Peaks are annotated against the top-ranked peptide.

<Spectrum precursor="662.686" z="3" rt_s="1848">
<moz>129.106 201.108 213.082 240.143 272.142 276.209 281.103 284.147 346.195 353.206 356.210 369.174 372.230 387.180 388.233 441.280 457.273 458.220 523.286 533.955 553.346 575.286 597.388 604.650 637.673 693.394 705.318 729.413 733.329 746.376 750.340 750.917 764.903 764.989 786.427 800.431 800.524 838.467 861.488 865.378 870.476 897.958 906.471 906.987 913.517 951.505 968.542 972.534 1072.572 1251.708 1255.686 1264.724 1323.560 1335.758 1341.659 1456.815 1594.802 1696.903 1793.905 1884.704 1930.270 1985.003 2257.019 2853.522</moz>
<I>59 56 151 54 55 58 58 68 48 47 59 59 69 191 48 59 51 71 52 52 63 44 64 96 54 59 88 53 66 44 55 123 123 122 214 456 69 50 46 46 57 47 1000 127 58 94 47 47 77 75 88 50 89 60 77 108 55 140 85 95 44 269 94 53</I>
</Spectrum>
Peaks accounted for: 387.180 = y4 | 458.220 = y5 | 272.142 = b2 | 733.329 = b6 | 729.413 = b12^2 | 764.903 = b13^2 | 800.431 = b14^2 | 1696.903 = b15 | 906.471 = b16^2 | 369.174 = y4-18 | 1341.659 = b11-17 | 1793.905 = b16-18 | 897.958 = b16-17^2 | 906.987 = b16^2 isotope
Suggested sequence: DRDQFAKLVREVAAPDVG
Certainty: probable
Modified residues: none; Monoisotopic mass: 1985.0330 Da; Residues the ladder does not order: D1-R2, D3-A6, K7-V12, V17-G18

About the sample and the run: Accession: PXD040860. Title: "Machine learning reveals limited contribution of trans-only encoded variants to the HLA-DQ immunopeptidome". Sample from Homo sapiens. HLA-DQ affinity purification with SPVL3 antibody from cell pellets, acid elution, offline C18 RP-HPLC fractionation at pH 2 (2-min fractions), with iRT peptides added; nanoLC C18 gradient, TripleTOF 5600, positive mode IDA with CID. Conditions of this sample: run type: fraction series; strain: IHW09043; material: HLA-homozygous B lymphoblastoid cells; medium: RPMI with 15% fetal bovine serum and sodium pyruvate; extract: HLA-DQ-bound peptides (SPVL3 antibody affinity eluate); fraction: RP-HPLC fraction 23. Sample preparation did not include digestion with a protease. Tandem mass spectra were obtained on TripleTOF 5600.